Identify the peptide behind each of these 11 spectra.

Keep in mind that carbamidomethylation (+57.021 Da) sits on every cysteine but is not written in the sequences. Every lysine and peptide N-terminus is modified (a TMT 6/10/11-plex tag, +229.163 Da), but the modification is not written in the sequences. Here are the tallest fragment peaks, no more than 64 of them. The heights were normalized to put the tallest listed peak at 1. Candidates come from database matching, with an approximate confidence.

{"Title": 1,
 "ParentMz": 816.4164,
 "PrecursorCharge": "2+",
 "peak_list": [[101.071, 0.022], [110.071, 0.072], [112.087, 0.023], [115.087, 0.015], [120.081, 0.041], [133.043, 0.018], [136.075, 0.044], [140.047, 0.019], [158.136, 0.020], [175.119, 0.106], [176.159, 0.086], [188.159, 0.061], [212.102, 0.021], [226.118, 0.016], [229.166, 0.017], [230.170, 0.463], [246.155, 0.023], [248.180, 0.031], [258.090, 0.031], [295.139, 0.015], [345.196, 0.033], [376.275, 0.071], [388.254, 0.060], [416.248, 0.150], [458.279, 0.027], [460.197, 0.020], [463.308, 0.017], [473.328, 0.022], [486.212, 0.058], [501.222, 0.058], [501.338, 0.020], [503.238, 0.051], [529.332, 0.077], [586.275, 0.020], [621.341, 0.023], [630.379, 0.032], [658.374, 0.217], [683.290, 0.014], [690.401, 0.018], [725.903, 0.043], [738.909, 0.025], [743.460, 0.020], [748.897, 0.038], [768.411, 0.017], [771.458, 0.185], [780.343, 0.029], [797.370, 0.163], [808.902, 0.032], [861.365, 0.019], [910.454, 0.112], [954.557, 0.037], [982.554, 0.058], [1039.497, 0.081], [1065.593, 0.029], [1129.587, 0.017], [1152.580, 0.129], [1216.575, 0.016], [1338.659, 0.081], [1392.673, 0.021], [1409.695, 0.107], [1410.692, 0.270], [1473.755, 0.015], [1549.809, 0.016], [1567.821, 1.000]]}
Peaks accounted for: 112.087 [imm. R-NH3], 133.043 [imm. C(cam)], 175.119 [y1], 230.170 [tag ion], 246.155 [y2], 388.254 [a1], 416.248 [b1], 486.212 [y4-NH3], 501.338 [a2], 503.238 [y4], 529.332 [b2], 586.275 [y5-CH4SO], 630.379 [a3], 658.374 [b3], 743.460 [a4], 771.458 [b4], 797.370 [y7-CH4SO], 861.365 [y7], 910.454 [y8-CH4SO], 954.557 [a6], 982.554 [b6], 1039.497 [y9-CH4SO], 1065.593 [b7-CH4SO], 1129.587 [b7], 1152.580 [y10-CH4SO], 1216.575 [y10]
Possible peptides:
1. WLELPNM(ox)PCAR - high, 99%
Theoretical neutral mass: 1630.8163 Da; Error: +1.2 ppm; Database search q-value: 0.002; Observed mass: 1630.818 Da; Order not fixed by the main ion series: P5-N6, P8-C9

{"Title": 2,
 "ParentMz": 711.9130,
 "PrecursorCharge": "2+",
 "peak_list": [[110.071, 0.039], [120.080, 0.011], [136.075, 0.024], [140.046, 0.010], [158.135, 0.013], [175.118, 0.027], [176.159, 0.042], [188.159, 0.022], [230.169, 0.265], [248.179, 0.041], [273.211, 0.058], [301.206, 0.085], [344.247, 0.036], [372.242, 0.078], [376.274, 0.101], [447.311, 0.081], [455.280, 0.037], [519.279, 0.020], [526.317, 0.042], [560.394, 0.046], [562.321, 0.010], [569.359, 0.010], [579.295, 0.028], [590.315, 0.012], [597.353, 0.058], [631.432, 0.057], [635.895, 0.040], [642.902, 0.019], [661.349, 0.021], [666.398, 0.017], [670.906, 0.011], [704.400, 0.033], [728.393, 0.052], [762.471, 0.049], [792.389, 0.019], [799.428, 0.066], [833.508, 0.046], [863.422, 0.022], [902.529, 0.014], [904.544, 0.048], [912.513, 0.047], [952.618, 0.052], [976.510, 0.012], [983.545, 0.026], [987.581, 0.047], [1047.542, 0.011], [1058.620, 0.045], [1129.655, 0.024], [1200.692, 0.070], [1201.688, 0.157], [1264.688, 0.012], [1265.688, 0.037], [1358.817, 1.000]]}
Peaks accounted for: 230.169 [tag ion], 273.211 [a1], 301.206 [b1], 344.247 [a2], 372.242 [b2], 376.274 [y1], 447.311 [y2], 455.280 [b3-CH4SO], 519.279 [b3], 526.317 [b4-CH4SO], 560.394 [y3], 562.321 [a4], 590.315 [b4], 597.353 [b5-CH4SO], 631.432 [y4], 661.349 [b5], 728.393 [b6-CH4SO], 762.471 [y5], 792.389 [b6], 799.428 [b7-CH4SO], 833.508 [y6], 863.422 [b7], 904.544 [y7], 912.513 [b8-CH4SO], 976.510 [b8], 983.545 [b9-CH4SO], 987.581 [y8-CH4SO], 1047.542 [b9], 1058.620 [y9-CH4SO]
Possible peptides:
1. AAM(ox)AAMALAK - high, 99%
Theoretical neutral mass: 1421.8140 Da; Error: -1.8 ppm; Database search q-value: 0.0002; Observed mass: 1421.811 Da; Order not fixed by the main ion series: none

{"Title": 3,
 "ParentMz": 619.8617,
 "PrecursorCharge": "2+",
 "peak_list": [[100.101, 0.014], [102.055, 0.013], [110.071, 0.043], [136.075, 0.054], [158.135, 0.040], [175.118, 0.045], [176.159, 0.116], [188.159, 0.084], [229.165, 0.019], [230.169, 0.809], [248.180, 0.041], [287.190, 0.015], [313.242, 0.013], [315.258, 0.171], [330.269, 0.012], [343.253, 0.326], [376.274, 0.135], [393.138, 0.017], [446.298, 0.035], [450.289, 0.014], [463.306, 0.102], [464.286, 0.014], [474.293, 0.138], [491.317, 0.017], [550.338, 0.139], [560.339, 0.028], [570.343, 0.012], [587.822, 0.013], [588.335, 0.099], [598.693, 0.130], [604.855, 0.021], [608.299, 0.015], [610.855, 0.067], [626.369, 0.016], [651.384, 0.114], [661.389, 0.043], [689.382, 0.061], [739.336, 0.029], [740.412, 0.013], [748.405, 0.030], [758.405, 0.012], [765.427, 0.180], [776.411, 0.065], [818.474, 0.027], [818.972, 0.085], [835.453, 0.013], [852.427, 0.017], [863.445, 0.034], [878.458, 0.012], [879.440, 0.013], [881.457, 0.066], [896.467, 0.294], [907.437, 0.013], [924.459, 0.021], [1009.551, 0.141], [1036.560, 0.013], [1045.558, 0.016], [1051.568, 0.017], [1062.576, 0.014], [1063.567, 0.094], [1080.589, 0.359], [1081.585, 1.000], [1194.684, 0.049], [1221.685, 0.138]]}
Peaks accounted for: 230.169 [tag ion], 315.258 [a1], 343.253 [b1], 376.274 [y1], 446.298 [a2], 463.306 [y2], 474.293 [b2], 550.338 [y3], 560.339 [a3], 588.335 [b3], 610.855 [precursor-H2O^2], 651.384 [y4], 661.389 [a4], 689.382 [b4], 748.405 [y5-NH3], 758.405 [b5-H2O], 765.427 [y5], 776.411 [b5], 835.453 [a6], 863.445 [b6], 878.458 [y6-H2O], 879.440 [y6-NH3], 896.467 [y6]
Possible peptides:
1. LMNTSSK - high, 99%
Theoretical neutral mass: 1237.7106 Da; Error: -1.4 ppm; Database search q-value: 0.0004; Observed mass: 1237.709 Da; Order not fixed by the main ion series: none

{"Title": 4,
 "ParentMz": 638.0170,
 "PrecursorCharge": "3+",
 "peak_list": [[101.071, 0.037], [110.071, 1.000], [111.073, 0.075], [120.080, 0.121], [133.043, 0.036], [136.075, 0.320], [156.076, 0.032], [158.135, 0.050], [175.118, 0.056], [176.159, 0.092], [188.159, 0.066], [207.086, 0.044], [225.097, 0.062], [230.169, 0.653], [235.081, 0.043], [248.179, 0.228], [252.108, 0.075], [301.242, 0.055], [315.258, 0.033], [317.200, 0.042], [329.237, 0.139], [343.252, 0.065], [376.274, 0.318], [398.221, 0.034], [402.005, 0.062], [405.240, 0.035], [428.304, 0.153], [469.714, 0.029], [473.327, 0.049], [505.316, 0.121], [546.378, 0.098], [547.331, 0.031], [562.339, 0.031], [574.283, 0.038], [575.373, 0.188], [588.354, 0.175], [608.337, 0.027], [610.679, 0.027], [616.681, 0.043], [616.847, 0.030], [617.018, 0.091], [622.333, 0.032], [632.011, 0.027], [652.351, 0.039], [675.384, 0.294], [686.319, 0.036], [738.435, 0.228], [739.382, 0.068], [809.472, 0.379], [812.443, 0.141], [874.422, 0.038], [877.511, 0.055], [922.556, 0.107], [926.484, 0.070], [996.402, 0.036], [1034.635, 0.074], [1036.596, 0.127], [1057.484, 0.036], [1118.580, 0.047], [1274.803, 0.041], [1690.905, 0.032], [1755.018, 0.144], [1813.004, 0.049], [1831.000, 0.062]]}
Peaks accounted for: 110.071 [imm. H], 111.073 [imm. H+i], 120.080 [imm. F], 136.075 [imm. Y], 207.086 [int. HS-H2O], 225.097 [int. HS], 230.169 [tag ion], 252.108 [int. NH], 301.242 [a1], 329.237 [b1], 376.274 [y1], 428.304 [b2], 505.316 [y2], 575.373 [b3], 588.354 [y3-CH4SO], 616.681 [precursor-CH4SO^3], 617.018 [precursor-CH4SO^3+i], 622.333 [b9-NH3^2], 632.011 [precursor-H2O^3], 652.351 [y3], 675.384 [y4-CH4SO], 738.435 [b4], 739.382 [y4], 809.472 [b5], 812.443 [y5-CH4SO], 922.556 [b6], 926.484 [y6-CH4SO], 1036.596 [b7]
Possible peptides:
1. VVFYAINHSM(ox)EK - high, 99%
Theoretical neutral mass: 1911.0330 Da; Error: -2.0 ppm; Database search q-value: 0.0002; Observed mass: 1911.029 Da; Order not fixed by the main ion series: none

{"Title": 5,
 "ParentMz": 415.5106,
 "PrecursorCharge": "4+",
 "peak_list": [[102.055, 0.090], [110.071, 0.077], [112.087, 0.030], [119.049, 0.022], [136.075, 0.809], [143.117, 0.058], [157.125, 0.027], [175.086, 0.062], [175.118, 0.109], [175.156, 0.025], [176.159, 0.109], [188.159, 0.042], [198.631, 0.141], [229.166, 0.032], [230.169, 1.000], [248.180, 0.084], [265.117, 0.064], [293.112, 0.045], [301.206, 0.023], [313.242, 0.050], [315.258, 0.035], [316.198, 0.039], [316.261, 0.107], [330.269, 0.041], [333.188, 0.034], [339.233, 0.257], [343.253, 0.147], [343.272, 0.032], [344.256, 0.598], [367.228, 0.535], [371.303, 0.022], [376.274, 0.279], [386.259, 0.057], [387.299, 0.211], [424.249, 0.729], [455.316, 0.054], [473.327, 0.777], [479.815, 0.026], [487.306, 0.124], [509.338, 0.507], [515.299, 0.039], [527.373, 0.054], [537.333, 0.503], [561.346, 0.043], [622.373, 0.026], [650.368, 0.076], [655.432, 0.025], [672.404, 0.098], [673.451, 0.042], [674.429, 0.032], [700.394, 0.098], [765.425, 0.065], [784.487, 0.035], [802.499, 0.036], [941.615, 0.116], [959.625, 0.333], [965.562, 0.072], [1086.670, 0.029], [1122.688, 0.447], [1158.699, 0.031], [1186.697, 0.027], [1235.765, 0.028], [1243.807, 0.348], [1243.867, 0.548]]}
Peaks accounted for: 102.055 [imm. E], 110.071 [imm. H], 136.075 [imm. Y], 230.169 [tag ion], 265.117 [int. YE-CO], 293.112 [int. YE], 339.233 [a1], 367.228 [b1], 376.274 [y1], 424.249 [b2], 455.316 [y2-H2O], 473.327 [y2], 487.306 [int. EK], 509.338 [a3], 537.333 [b3], 650.368 [int. YEK], 672.404 [a4], 700.394 [b4], 941.615 [y4-H2O], 959.625 [y4], 1122.688 [y5], 1158.699 [a6], 1186.697 [b6], 1235.765 [y6]
Possible peptides:
1. HGLYEKPK - high, 99%
Theoretical neutral mass: 1658.0124 Da; Error: +0.5 ppm; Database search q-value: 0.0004; Observed mass: 1658.013 Da; Order not fixed by the main ion series: E5-K6

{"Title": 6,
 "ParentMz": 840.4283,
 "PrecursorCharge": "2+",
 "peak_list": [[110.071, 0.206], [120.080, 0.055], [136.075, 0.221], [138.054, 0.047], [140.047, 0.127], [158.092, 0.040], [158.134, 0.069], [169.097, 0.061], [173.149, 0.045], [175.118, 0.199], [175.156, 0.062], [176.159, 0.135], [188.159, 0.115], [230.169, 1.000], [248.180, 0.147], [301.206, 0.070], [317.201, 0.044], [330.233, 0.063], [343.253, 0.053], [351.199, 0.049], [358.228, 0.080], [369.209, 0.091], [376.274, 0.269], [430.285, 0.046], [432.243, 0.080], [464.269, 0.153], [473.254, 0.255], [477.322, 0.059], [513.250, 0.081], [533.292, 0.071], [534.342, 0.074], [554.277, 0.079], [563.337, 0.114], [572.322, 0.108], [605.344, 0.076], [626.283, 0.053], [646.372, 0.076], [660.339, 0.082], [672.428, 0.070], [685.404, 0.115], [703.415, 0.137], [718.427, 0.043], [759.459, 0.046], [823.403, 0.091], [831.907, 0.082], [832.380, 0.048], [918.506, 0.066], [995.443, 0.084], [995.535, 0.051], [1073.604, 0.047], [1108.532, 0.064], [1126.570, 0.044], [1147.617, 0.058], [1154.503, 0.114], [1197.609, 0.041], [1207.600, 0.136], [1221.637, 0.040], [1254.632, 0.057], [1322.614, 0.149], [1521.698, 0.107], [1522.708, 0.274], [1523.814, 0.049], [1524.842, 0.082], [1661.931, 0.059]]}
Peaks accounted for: 110.071 [imm. H], 120.080 [imm. F], 136.075 [imm. Y], 158.092 [y1-NH3], 175.118 [y1], 230.169 [tag ion], 330.233 [a1], 358.228 [b1], 473.254 [b2], 554.277 [y5], 572.322 [b3], 685.404 [b4], 831.907 [precursor-NH3^2], 832.380 [y7], 995.443 [y8], 995.535 [b6], 1108.532 [y9], 1126.570 [b7], 1197.609 [b8], 1207.600 [y10], 1254.632 [b9], 1322.614 [y11]
Possible peptides:
1. QDVIYFMAGHNR - high, 99%
Theoretical neutral mass: 1678.8453 Da; Error: -1.9 ppm; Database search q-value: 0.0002; Observed mass: 1678.842 Da; Order not fixed by the main ion series: H10-N11

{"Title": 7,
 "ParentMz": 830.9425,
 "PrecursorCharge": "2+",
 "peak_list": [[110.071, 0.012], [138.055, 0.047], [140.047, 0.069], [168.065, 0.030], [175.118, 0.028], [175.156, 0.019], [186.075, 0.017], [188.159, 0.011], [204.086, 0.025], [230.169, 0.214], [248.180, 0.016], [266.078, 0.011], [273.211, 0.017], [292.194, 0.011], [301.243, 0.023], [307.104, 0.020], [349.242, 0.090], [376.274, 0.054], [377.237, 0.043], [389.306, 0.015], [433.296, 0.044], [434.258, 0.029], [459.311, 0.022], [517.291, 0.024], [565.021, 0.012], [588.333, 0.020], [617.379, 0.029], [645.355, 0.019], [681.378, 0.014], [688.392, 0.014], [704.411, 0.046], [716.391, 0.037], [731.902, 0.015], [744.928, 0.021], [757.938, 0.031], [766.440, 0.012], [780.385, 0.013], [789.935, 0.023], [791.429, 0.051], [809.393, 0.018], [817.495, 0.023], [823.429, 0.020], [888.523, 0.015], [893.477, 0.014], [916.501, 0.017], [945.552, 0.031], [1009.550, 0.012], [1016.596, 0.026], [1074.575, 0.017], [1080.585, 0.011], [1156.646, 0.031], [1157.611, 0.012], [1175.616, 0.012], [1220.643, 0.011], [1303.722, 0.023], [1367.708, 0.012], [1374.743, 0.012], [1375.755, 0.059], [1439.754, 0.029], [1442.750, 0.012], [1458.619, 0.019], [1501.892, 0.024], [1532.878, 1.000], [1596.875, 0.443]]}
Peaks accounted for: 230.169 [tag ion], 349.242 [a1], 376.274 [y1], 377.237 [b1], 434.258 [b2], 459.311 [y2-CH4SO], 517.291 [b3-CH4SO], 588.333 [b4-CH4SO], 617.379 [y4-CH4SO], 645.355 [b5-CH4SO], 681.378 [y4], 704.411 [y5-CH4SO], 716.391 [b6-CH4SO], 780.385 [b6], 817.495 [y6-CH4SO], 893.477 [b7], 916.501 [b8-CH4SO], 945.552 [y8-CH4SO], 1009.550 [y8], 1016.596 [y9-CH4SO], 1074.575 [b10-CH4SO], 1080.585 [y9], 1220.643 [y11-CH4SO]
Possible peptides:
1. FGM(ox)AGALSGTM(ox)K - fairly high, 90%
Theoretical neutral mass: 1659.8730 Da; Error: -1.5 ppm; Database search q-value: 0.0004; Observed mass: 1659.870 Da; Order not fixed by the main ion series: G5-A6, G9-M11

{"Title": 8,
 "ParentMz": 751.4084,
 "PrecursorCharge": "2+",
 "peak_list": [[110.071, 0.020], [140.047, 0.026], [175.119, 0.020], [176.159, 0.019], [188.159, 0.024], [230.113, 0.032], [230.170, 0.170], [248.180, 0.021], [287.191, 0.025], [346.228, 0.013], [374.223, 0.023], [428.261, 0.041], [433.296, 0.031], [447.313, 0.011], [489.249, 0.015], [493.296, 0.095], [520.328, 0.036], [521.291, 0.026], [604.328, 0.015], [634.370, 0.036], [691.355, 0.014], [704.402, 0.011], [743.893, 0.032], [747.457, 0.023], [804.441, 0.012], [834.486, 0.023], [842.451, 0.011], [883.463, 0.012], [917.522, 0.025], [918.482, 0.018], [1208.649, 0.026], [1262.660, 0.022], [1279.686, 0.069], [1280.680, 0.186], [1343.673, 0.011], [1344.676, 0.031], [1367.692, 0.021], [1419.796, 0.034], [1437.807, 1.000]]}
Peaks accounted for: 230.170 [tag ion], 287.191 [b1], 346.228 [a2], 374.223 [b2], 433.296 [y2], 493.296 [a3], 520.328 [y3], 521.291 [b3], 604.328 [b4-CH4SO], 634.370 [y4], 691.355 [b5-CH4SO], 747.457 [y5], 804.441 [b6-CH4SO], 834.486 [y6], 917.522 [y7-CH4SO], 918.482 [b7-CH4SO]
Possible peptides:
1. GSFM(ox)SLNSGK - fairly high, 90%
Theoretical neutral mass: 1500.8012 Da; Error: +0.7 ppm; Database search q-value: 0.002; Observed mass: 1500.802 Da; Order not fixed by the main ion series: G9-K10

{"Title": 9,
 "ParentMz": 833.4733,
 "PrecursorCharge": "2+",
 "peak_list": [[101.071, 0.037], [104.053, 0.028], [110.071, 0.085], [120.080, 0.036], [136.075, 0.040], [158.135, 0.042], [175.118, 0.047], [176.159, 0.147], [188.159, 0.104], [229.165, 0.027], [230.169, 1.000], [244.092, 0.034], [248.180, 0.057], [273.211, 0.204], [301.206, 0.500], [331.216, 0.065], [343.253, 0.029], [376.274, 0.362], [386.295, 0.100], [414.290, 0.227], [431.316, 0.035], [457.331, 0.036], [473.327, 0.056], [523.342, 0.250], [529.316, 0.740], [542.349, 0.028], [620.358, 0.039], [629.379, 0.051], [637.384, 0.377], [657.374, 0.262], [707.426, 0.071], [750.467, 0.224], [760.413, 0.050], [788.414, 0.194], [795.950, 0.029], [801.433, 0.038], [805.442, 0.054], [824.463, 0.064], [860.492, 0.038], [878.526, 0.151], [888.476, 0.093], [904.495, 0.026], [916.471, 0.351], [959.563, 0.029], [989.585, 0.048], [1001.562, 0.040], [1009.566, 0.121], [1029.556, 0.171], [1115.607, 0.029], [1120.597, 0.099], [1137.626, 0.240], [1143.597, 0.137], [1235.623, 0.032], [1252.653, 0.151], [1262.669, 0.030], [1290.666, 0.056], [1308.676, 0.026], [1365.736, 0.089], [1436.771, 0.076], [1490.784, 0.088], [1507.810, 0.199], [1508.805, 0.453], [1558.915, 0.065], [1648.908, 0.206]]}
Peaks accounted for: 101.071 [imm. Q], 104.053 [imm. M], 120.080 [imm. F], 230.169 [tag ion], 244.092 [int. DQ], 273.211 [a1], 301.206 [b1], 376.274 [y1], 386.295 [a2], 414.290 [b2], 523.342 [y2], 529.316 [b3], 620.358 [y3-NH3], 629.379 [a4], 637.384 [y3], 657.374 [b4], 750.467 [y4], 788.414 [b5], 824.463 [precursor-H2O^2], 878.526 [y5], 888.476 [a6], 916.471 [b6], 1001.562 [a7], 1009.566 [y6], 1029.556 [b7], 1115.607 [a8], 1120.597 [y7-NH3], 1137.626 [y7], 1143.597 [b8], 1235.623 [y8-NH3], 1252.653 [y8], 1262.669 [a9], 1290.666 [b9], 1365.736 [y9]
Possible peptides:
1. AIDQMQINFK - high, 99%
Theoretical neutral mass: 1664.9326 Da; Error: -0.3 ppm; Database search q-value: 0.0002; Observed mass: 1664.932 Da; Order not fixed by the main ion series: none

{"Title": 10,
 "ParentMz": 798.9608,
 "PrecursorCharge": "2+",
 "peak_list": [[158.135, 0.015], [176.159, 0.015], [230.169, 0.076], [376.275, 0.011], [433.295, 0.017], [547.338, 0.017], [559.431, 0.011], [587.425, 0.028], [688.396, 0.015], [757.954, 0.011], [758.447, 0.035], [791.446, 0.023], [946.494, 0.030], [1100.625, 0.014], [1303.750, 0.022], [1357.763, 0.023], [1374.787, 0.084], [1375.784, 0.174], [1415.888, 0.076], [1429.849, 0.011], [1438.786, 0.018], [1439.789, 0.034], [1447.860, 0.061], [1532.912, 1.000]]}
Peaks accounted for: 230.169 [tag ion], 376.275 [y1], 433.295 [y2], 547.338 [y3], 559.431 [a1], 587.425 [b1], 946.494 [y7-CH4SO], 1100.625 [b6-CH4SO]
Possible peptides:
1. KGM(ox)CVNGK - fairly high, 90%
Theoretical neutral mass: 1595.9096 Da; Error: -1.6 ppm; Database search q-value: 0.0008; Observed mass: 1595.907 Da; Order not fixed by the main ion series: G2-V5

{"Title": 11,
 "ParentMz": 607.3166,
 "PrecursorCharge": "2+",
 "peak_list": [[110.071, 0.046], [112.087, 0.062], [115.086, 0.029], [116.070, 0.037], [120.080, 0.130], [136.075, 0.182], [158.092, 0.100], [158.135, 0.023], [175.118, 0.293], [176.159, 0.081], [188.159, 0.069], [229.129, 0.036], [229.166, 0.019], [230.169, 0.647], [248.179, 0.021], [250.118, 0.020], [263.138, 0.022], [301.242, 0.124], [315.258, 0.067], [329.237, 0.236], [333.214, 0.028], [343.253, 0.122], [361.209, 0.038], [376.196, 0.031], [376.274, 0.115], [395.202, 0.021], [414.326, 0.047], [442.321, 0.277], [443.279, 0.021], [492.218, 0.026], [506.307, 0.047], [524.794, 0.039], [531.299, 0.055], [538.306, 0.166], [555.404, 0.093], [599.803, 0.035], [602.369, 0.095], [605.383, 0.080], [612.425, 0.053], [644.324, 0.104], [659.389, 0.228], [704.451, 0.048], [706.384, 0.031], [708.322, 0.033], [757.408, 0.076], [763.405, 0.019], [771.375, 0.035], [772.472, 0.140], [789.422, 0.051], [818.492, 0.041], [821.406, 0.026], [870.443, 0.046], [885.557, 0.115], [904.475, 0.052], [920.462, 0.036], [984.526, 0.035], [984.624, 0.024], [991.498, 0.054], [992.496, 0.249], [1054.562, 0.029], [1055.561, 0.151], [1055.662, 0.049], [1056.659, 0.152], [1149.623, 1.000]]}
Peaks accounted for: 112.087 [imm. R-NH3], 120.080 [imm. F], 158.092 [y1-NH3], 175.118 [y1], 229.129 [y2-NH3], 230.169 [tag ion], 333.214 [a1], 361.209 [b1], 376.196 [y3-NH3], 506.307 [y4], 644.324 [b4-CH4SO], 706.384 [y6], 708.322 [b4], 757.408 [b5-CH4SO], 789.422 [y7-CH4SO], 821.406 [b5], 904.475 [b6-CH4SO]
Possible peptides:
1. MM(ox)AEIFAR - fairly high, 85%
2. M(ox)MAEIFAR - very low, 5%
The fragments leave the site open.
Theoretical neutral mass: 1212.6198 Da; Error: -0.9 ppm; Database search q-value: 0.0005; Observed mass: 1212.619 Da; Order not fixed by the main ion series: A3-E4, F6-A7

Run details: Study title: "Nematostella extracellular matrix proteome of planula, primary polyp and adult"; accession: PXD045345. The sample was taken from Nematostella vectensis. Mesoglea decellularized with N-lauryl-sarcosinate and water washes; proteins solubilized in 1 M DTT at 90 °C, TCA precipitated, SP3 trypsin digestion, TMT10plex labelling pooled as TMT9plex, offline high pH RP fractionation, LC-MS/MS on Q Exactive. Proteolytic enzyme: trypsin. Measured on Q Exactive.